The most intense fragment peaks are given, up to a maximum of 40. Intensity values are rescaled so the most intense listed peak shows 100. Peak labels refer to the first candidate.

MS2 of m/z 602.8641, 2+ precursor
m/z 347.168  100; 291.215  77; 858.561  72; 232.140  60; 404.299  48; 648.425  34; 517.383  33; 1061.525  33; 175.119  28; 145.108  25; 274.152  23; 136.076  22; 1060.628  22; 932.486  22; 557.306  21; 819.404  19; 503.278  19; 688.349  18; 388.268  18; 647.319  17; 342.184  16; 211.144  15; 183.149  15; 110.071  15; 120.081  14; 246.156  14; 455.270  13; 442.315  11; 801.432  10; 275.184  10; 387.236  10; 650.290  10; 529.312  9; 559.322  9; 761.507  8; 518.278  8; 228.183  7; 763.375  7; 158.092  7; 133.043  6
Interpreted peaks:
291.215: y1
404.299: y2
517.383: y3
648.425: y4
761.507: y5
858.561: y6
232.140: b1
347.168: b2
557.306: b4
688.349: b5
801.432: b6
529.312: a4
183.149: internal-PI-CO
211.144: internal-PI
342.184: internal-PIM
455.270: internal-PIML
145.108: cleaved tag
Interpretation: (+144.10)-SDPIMLLK(+144.10) (confidence 0.99)
Theoretical neutral mass: 1203.7141 Da
Bonds covered: 7 of 7
Protein match: Pyruvate dehydrogenase E1 component subunit alpha, somatic form, mitochondrial (Pdha1, P35486)
Position in protein: 314-321
Precursor neutral mass: 1203.714 Da
Order not shown by the fragments: none

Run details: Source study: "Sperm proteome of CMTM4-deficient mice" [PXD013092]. Origin (species): Mus musculus. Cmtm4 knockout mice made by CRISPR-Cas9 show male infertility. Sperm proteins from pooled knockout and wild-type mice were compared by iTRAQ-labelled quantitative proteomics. Experimental condition: material: sperm; itraq mix: Cmtm4 knockout and wild type. The protease here was trypsin. Instrument used: Q Exactive.